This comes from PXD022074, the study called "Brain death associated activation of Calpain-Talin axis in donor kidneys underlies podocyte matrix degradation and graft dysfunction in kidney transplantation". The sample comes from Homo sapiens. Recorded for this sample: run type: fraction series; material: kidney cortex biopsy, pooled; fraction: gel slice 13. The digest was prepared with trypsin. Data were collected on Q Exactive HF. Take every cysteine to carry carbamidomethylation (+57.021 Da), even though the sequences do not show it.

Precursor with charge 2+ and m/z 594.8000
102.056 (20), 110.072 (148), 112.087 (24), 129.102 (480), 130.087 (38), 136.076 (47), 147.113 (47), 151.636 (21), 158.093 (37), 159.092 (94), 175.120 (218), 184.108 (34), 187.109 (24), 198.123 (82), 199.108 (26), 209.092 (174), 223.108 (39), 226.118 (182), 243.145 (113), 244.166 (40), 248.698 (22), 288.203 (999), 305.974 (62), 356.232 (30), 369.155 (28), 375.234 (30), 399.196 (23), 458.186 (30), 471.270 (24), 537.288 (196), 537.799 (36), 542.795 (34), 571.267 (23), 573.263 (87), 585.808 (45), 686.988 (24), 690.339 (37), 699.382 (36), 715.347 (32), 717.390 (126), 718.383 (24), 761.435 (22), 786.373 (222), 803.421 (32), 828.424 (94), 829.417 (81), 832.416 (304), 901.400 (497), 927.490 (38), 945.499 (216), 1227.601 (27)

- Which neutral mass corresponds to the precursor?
  A neutral mass of 1187.585 Da follows from (m/z − 1.00728) × 2.

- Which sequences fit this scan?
  DGGRLSEADIR
Confidence: 99%

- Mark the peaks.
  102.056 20 immonium E
110.072 148 ?
112.087 24 immonium R-NH3
129.102 480 ?
130.087 38 ?
136.076 47 ?
147.113 47 ?
151.636 21 ?
158.093 37 y1-NH3
159.092 94 ?
175.120 218 y1
184.108 34 ?
187.109 24 ?
198.123 82 ?
199.108 26 ?
209.092 174 ?
223.108 39 ?
226.118 182 ?
243.145 113 ?
244.166 40 ?
248.698 22 ?
288.203 999 y2
305.974 62 ?
356.232 30 ?
369.155 28 b4-NH3
375.234 30 ?
399.196 23 ?
458.186 30 ?
471.270 24 ?
537.288 196 y10^2+
537.799 36 ?
542.795 34 ?
571.267 23 ?
573.263 87 ?
585.808 45 ?
686.988 24 ?
690.339 37 y6
699.382 36 ?
715.347 32 b7
717.390 126 ?
718.383 24 ?
761.435 22 ?
786.373 222 b8
803.421 32 y7
828.424 94 ?
829.417 81 ?
832.416 304 ?
901.400 497 b9
927.490 38 ?
945.499 216 ?
1227.601 27 ?
Probably co-isolated: NKIDVNEISR, charge 2, m/z 594.32; its peaks: 243.145: b2, 356.232: b3, 375.234: y3, 717.390: y6, 832.416: y7, 945.499: y8